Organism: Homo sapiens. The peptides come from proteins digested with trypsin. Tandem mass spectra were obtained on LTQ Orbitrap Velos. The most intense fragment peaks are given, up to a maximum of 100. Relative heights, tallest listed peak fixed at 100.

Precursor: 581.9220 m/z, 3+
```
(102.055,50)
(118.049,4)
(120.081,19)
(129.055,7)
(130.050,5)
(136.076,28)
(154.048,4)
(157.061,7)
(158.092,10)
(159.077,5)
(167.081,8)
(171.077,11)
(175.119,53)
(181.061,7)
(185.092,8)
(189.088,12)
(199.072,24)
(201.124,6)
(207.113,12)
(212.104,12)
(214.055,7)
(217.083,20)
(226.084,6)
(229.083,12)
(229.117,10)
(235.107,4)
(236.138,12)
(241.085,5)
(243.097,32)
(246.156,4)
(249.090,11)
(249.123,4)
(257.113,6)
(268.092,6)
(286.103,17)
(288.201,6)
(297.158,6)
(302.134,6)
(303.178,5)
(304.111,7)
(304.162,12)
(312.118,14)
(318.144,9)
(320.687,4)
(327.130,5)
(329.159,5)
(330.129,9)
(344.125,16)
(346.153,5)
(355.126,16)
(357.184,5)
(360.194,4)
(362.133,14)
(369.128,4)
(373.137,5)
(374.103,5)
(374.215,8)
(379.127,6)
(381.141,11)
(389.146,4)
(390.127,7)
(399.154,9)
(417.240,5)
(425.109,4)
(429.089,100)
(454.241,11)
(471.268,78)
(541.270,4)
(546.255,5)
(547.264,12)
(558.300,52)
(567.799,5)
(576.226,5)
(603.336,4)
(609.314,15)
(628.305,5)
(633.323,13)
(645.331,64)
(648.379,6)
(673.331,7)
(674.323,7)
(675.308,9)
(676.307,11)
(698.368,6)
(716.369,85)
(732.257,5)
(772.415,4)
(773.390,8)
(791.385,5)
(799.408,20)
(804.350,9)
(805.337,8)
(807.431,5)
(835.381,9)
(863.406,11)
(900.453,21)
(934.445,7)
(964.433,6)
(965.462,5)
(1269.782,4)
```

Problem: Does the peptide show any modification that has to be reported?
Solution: Yes. The peptide carries the following: acetylation on the N-terminus and oxidation on M9.

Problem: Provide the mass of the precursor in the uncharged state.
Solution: Neutral mass: 1742.744 Da; formula: (m/z − 1.00728) × 3.

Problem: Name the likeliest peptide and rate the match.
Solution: [Acetyl]-AESSESFTM[Oxidation]ASSPAQR, probability 0.99

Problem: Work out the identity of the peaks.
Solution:
175.119 → y1 +R
303.178 → y2 +Q
374.215 → y3 +A
471.268 → y4 +P
236.138 → y4^2+
558.300 → y5 +S
645.331 → y6 +S
716.369 → y7 +A
863.406 → y8 +M[Oxidation]
243.097 → b2 +[Acetyl]-AE
330.129 → b3 +S
158.092 → y1-NH3
357.184 → y3-NH3
454.241 → y4-NH3
541.270 → y5-NH3
628.305 → y6-NH3
799.408 → y8-CH4SO
900.453 → y9-CH4SO
547.264 → y10-H2O^2+
312.118 → b3-H2O
399.154 → b4-H2O
302.134 → a3
297.158 → PAQ internal
102.055 → E immonium
120.081 → F immonium

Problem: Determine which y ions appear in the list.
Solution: y1, y2, y3, y4, y5, y6, y7 and y8.

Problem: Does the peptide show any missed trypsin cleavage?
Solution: None.

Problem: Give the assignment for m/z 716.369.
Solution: The peak at m/z 716.369 is the ion y7, which here means the last 7 residues (ASSPAQR), charge 1+.

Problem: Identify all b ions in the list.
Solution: b2 and b3.